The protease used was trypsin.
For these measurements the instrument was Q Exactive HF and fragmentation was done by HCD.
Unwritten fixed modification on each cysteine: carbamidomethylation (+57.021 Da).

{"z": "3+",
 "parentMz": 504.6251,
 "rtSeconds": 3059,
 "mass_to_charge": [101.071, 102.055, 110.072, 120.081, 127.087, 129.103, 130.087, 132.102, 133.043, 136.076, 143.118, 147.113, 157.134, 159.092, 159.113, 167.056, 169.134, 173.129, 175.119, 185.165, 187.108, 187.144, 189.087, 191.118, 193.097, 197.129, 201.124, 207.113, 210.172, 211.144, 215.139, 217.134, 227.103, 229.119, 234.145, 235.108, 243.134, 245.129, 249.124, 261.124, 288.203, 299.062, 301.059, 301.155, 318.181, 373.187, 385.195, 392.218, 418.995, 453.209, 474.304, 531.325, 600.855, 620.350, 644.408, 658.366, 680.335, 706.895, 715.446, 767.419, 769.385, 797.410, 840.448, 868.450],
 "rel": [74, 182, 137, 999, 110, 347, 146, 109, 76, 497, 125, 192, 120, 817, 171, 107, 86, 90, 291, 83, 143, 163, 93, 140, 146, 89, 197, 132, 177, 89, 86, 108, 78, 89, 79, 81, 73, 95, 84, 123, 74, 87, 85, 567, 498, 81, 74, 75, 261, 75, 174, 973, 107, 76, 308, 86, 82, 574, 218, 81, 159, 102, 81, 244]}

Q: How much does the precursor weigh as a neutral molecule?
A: Subtract 1.00728 from the m/z and multiply the result by 3: 1510.853 Da.

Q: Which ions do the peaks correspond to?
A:
mz,ion
175.119,y1 +R
288.203,y2 +L
474.304,y4 +SV
531.325,y5 +G
644.408,y6 +L
715.446,y7 +A
600.855,y11^2
658.366,y12^2 +N(+0.98)
706.895,y13^2 +P
197.129,b2 +VP
797.410,b7
868.450,b8 +A
169.134,a2

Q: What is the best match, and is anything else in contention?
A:
  VPN(+0.98)RDLTALGSVLR (prob. 98%)

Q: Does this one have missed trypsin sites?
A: 1 missed: after R4.

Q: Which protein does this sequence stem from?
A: Sushi, von Willebrand factor type A, EGF and pentraxin domain-containing protein 1-like (LOC116291852, A0A6P8HQJ9, Actinia tenebrosa), residues 2951 to 2964.

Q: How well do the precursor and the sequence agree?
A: The mass error is +4.4 ppm, as the calculated m/z is 504.6229.

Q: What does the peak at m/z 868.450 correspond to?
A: m/z 868.450 = b8; the first 8 residues (VPNRDLTA), charge 1+.